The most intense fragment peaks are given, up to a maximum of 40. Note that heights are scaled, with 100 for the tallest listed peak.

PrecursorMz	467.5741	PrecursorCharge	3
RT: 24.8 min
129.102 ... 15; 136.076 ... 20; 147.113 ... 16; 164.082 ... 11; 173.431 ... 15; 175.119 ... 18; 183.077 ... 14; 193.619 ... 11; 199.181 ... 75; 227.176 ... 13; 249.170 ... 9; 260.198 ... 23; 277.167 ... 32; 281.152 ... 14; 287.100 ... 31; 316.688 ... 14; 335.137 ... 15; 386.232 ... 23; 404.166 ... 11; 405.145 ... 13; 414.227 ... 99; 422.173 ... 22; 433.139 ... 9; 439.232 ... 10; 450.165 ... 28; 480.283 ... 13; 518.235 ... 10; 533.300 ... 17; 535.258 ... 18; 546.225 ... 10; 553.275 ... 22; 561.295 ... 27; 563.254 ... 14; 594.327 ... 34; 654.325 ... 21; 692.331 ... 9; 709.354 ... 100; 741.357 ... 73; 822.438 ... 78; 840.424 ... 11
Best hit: [Delta:H(2)C(2)]-HLHFVSTNTYR 85%
Theoretical neutral mass: 1399.6997 Da
Intensity explained: 40%
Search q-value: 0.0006
Protein match: DNA polymerase III, beta subunit (dnaN, D5RFT5)
Location: 169-179
Neutral mass: 1399.700 Da
Residues the ladder does not order: T9-Y10
Peak identities: 136.076 immonium Y; 164.082 b1; 175.119 y1; 249.170 a2; 277.167 b2; 281.152 b4++; 386.232 a3; 414.227 b3; 439.232 y3; 533.300 a4; 553.275 y4; 561.295 b4; 654.325 y5; 741.357 y6; 840.424 y7

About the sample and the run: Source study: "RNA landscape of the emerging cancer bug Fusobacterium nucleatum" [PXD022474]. Species sampled: Fusobacterium nucleatum subsp. nucleatum ATCC 23726. Protease for the digest: trypsin. Note that the data were acquired on Orbitrap Fusion with HCD fragmentation.